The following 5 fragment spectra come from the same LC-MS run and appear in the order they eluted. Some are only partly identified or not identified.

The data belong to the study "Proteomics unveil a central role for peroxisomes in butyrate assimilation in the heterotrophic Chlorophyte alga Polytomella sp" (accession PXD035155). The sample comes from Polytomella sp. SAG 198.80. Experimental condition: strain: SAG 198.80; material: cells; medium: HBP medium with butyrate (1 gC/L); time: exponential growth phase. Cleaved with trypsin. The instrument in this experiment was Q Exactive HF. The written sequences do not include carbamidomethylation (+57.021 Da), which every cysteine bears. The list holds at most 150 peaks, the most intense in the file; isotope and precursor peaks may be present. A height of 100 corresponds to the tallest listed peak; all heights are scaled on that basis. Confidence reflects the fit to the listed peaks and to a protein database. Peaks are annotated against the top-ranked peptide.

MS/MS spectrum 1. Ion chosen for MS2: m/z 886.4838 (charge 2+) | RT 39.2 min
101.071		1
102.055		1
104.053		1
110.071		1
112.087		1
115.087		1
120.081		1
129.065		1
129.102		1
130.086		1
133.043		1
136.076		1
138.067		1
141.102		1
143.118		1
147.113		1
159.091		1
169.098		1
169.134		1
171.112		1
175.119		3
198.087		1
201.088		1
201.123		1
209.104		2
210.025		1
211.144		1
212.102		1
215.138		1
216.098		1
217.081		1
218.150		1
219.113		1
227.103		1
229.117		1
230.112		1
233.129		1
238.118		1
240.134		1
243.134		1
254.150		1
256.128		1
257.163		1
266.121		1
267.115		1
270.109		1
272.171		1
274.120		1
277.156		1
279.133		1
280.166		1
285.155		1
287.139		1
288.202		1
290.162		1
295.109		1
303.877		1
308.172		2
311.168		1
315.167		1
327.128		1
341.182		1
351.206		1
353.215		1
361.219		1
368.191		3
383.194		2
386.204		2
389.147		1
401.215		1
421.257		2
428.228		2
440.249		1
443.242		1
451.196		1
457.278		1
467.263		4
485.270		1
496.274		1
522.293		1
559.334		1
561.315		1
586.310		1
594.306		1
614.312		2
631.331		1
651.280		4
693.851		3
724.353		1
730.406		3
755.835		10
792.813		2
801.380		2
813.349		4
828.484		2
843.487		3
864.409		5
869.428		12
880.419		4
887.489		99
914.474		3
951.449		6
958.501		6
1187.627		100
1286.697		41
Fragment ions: [(175.119, "y1 +R"), (361.219, "y3 +SV"), (864.409, "y8"), (1187.627, "y11 +PLL"), (1286.697, "y12 +V"), (171.112, "b2 +AV"), (285.155, "b3 +N"), (386.204, "b4 +T"), (485.270, "b5 +V"), (368.191, "b4-H2O"), (467.263, "b5-H2O"), (143.118, "a2"), (257.163, "a3"), (457.278, "a5"), (198.087, "internal NT-H2O"), (201.123, "internal TV"), (211.144, "internal PL"), (216.098, "internal NT"), (217.081, "internal SE"), (315.167, "internal VNT"), (102.055, "immonium E"), (112.087, "immonium R-NH3")]
Possible sequences:
- AVNTVVPLLASESESVR isolated at M+1 (90%)

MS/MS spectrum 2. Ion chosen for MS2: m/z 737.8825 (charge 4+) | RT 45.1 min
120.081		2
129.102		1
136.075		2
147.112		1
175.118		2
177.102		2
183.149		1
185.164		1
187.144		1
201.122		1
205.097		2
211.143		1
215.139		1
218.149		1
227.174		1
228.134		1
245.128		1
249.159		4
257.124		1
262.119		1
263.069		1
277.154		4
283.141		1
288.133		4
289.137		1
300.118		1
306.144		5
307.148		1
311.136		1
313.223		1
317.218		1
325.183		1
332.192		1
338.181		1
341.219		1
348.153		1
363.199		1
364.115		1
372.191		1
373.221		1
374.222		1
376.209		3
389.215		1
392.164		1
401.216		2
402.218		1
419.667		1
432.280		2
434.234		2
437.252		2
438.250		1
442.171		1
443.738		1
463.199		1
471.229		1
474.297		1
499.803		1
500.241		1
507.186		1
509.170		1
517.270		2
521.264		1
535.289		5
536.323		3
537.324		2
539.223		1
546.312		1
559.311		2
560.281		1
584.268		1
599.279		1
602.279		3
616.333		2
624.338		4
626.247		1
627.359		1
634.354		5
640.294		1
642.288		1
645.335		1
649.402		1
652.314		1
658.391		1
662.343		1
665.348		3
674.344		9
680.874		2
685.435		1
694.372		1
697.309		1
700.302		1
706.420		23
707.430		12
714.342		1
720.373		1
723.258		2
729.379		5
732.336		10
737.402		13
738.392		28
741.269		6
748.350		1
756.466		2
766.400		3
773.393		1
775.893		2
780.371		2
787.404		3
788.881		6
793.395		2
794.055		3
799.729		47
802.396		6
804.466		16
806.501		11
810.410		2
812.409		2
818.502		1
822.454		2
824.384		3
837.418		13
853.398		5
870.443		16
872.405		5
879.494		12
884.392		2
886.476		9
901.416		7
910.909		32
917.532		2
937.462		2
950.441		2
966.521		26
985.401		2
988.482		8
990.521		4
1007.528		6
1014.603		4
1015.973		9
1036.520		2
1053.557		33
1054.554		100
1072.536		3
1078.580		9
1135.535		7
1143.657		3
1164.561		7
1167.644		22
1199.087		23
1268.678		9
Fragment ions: [(175.118, "y1 +R"), (363.199, "y3 +TS"), (434.234, "y4 +A"), (535.289, "y5 +T"), (634.354, "y6 +V"), (804.466, "y8 +VA"), (917.532, "y9 +L"), (787.404, "y23^3"), (262.119, "b2 +NF"), (812.409, "b7"), (1164.561, "b11"), (732.336, "b14^2 +PSD"), (788.881, "b15^2 +L"), (853.398, "b16^2 +E"), (910.909, "b17^2 +D"), (1015.973, "b19^2 +PL"), (1072.536, "b20^2 +L"), (245.128, "y2-NH3"), (517.270, "y5-H2O"), (616.333, "y6-H2O"), (780.371, "b15-NH3^2"), (950.441, "b18-H2O^2"), (120.081, "immonium F")]
Possible sequences:
- NFNVISHHSGAPSDLEDPLLVAVTATSR isolated at M+1 (90%)

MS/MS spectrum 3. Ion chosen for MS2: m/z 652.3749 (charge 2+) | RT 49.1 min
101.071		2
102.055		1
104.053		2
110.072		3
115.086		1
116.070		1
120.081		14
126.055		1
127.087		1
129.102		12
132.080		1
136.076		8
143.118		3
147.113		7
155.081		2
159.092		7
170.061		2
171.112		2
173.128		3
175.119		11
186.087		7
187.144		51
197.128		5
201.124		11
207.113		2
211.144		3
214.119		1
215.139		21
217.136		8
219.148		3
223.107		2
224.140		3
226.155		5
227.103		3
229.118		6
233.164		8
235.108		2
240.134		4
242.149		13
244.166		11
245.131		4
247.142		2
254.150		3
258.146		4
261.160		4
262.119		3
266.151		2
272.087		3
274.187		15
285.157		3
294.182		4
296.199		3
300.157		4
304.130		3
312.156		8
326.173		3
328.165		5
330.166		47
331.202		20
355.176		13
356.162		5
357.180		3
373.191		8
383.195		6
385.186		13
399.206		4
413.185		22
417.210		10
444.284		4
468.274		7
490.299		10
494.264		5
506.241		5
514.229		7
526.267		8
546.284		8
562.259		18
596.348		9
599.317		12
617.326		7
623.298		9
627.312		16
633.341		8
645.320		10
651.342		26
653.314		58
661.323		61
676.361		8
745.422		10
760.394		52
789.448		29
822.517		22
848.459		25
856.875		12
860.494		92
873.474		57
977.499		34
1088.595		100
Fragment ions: [(147.113, "y1 +K"), (244.166, "y2 +P"), (331.202, "y3 +S"), (444.284, "y4 +L"), (789.448, "y7 +MTL"), (860.494, "y8 +A"), (1088.595, "y10 +DI"), (215.139, "b2 +TL"), (330.166, "b3 +D"), (645.320, "b6 +IAM"), (129.102, "y1-H2O"), (226.155, "y2-H2O"), (197.128, "b2-H2O"), (312.156, "b3-H2O"), (627.312, "b6-H2O"), (187.144, "a2"), (300.157, "internal DIA"), (304.130, "internal AMT"), (104.053, "immonium M")]
Possible sequences:
- TLDIAMTLLSPK isolated at M+1 (99%)

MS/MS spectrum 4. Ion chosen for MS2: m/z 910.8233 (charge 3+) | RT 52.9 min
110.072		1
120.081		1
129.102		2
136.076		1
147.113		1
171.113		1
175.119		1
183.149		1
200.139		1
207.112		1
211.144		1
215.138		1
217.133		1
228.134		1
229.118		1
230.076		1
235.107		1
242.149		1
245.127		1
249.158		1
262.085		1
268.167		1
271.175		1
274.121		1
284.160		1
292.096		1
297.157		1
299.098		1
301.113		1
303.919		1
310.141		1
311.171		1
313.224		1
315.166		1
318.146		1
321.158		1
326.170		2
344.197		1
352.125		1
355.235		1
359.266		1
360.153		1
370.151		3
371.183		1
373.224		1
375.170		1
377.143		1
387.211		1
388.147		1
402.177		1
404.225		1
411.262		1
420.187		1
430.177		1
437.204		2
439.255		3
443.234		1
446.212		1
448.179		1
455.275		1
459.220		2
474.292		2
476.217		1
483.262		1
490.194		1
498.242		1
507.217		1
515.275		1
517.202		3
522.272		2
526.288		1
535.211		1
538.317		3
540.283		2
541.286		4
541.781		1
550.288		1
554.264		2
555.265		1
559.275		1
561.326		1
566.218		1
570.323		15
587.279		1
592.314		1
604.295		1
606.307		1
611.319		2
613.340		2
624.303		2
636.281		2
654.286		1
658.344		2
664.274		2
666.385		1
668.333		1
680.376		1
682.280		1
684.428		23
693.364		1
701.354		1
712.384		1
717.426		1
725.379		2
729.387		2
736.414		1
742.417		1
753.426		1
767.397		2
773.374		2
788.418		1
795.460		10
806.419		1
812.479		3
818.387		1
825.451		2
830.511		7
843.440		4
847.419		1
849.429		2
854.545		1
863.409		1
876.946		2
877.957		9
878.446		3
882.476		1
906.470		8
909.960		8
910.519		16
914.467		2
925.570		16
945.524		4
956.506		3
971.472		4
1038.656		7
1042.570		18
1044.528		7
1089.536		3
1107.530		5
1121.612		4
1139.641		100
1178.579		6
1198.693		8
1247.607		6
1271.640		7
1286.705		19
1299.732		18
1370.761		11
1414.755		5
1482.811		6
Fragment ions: [(147.113, "y1 +K"), (359.266, "y3 +LV"), (474.292, "y4 +D"), (684.428, "y6 +PI"), (812.479, "y7 +Q"), (925.570, "y8 +I"), (1038.656, "y9 +I"), (1198.693, "y10 +C"), (1299.732, "y11 +T"), (1370.761, "y12 +A"), (742.417, "y13^2 +L"), (271.175, "b3 +AAK"), (729.387, "b7"), (843.440, "b9 +GG"), (956.506, "b10 +L"), (522.272, "b11^2 +S"), (1247.607, "b13 +GM(ox)"), (624.303, "b13^2"), (129.102, "y1-H2O"), (795.460, "y7-NH3"), (541.781, "b12-H2O^2"), (228.134, "internal GGL"), (230.076, "internal N(deam)GG"), (292.096, "internal SGM(ox)"), (315.166, "internal GGLS"), (318.146, "internal GM(ox)L"), (326.170, "internal PID"), (344.197, "internal PFV"), (355.235, "internal IIQ"), (373.224, "internal KPF"), (375.170, "internal TCI"), (439.255, "internal PIDL"), (459.220, "internal PFVN(deam)"), (120.081, "immonium F")]
Possible sequences:
- AAKPFVN(deam)GGLSGM(ox)LATCIIQPIDLVK (90%)

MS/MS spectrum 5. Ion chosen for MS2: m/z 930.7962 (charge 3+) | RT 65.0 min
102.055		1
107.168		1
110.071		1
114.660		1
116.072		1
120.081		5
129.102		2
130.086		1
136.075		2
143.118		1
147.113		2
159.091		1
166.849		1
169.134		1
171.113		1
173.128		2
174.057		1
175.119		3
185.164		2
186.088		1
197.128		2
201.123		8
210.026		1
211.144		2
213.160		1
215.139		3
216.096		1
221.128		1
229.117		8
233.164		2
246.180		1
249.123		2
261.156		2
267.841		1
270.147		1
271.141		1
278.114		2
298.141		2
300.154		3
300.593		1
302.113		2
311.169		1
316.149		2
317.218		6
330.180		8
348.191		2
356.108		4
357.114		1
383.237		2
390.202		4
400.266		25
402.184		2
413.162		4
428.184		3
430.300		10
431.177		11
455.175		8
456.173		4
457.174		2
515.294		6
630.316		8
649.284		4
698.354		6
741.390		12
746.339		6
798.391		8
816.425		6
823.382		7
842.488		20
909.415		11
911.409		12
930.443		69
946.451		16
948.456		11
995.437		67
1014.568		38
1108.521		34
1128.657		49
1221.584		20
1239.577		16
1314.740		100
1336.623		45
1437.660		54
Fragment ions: [(175.119, "y1 +R"), (400.266, "y3 +PK"), (515.294, "y4 +D"), (630.316, "y5 +D"), (995.437, "y8 +SYD"), (1108.521, "y9 +L"), (1336.623, "y11 +DL"), (1437.660, "y12 +T"), (1221.584, "y20^2"), (201.123, "b2 +VT"), (348.191, "b3 +F"), (1239.577, "b10"), (383.237, "y3-NH3"), (330.180, "b3-H2O"), (173.128, "a2"), (197.128, "internal LT-H2O"), (215.139, "internal LT"), (221.128, "internal TF-CO"), (229.117, "internal DL"), (249.123, "internal TF"), (390.202, "internal FLE"), (102.055, "immonium E"), (120.081, "immonium F"), (136.075, "immonium Y")]
Possible sequences:
- VTFLELYN(deam)EELTDLLSYDDDPKR isolated at M+1 (60%)
- VTFLELYNEELTDLLSYDDDPKR isolated at M+2 (30%)
The 1 Da shift has two readings: isotope or deamidation.